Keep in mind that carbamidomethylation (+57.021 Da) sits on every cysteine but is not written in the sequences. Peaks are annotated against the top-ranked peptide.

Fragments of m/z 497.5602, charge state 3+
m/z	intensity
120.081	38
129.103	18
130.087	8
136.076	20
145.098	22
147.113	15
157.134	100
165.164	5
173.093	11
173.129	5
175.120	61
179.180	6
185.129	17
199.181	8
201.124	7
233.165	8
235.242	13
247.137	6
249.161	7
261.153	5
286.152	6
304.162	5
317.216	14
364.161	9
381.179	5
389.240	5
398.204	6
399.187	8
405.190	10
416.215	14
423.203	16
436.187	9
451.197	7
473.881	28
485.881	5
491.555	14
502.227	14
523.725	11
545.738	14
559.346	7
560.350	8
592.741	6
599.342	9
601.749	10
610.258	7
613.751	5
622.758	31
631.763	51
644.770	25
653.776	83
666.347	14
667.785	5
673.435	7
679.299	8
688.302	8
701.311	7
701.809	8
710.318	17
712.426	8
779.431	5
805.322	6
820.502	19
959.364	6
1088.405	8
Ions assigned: 175.120 = y1 +R; 304.162 = y2 +E; 610.258 = y10(2+); 653.776 = y11(2+) +S; 436.187 = y11(3+); 710.318 = y12(2+) +L; 473.881 = y12(3+); 185.129 = b2 +AL; 286.152 = y2-18; 502.227 = y4-17; 601.749 = y10-17(2+); 644.770 = y11-18(2+); 701.311 = y12-18(2+); 701.809 = y12-17(2+); 157.134 = a2; 491.555 = precursor-18(3+); 173.129 = int(LS-28); 201.124 = int(LS); 120.081 = imm F
Sequence: ALSEFAALMNTER + a calcium ion in place of two protons (+37.947 Da) (site open) 40%; else anything else 60%
Precursor neutral mass: 1489.659 Da

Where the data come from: Material from Homo sapiens was analysed. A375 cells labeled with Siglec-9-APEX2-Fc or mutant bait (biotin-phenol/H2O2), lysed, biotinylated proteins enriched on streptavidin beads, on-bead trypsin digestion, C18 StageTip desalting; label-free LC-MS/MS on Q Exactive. Conditions of this sample: strain: A375 melanoma cell line; material: cells; extract: streptavidin enrichment of biotinylated proteins. Proteins were subjected to digestion with trypsin. Acquisition details: instrument Q Exactive, fragmentation HCD.